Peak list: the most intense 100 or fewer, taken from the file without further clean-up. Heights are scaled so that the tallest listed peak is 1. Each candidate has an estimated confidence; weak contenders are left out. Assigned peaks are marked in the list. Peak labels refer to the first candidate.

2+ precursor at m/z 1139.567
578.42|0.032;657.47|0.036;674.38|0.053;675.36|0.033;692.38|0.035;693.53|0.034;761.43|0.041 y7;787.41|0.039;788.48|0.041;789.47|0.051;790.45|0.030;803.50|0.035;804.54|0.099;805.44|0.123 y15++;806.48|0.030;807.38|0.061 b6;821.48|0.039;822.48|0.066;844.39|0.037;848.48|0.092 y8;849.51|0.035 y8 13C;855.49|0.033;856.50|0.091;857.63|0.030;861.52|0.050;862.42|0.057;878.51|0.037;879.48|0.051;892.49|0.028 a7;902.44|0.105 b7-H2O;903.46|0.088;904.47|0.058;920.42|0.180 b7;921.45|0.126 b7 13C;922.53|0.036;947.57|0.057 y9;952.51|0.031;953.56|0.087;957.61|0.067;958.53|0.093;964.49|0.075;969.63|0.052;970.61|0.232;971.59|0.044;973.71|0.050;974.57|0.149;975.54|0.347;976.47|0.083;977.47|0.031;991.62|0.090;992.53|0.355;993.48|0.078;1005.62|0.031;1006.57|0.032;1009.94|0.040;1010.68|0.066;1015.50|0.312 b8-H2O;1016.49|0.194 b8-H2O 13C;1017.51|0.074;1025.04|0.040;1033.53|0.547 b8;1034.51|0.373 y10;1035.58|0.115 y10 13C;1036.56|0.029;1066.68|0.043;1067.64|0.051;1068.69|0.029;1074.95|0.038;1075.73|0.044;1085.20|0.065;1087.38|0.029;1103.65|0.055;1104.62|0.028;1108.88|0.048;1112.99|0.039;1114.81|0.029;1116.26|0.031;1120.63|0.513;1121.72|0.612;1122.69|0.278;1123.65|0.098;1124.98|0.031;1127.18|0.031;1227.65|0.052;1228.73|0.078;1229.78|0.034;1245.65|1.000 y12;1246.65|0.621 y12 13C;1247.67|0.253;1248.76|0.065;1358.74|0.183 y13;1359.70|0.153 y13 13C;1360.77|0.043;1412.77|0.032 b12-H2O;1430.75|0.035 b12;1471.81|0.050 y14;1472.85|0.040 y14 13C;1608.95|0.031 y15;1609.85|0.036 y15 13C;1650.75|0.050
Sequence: ETYFEHLIPNSVSGQTTLNK [99%]
Bond coverage: 8 of 19
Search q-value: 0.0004

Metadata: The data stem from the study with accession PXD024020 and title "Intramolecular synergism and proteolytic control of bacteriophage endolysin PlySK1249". Species listed for the study: Streptococcus agalactiae FSL S3-026 and Streptococcus dysgalactiae subsp. equisimilis SK1249. Protease: trypsin. Low-resolution MS/MS; allow 0.5 m/z on fragment masses.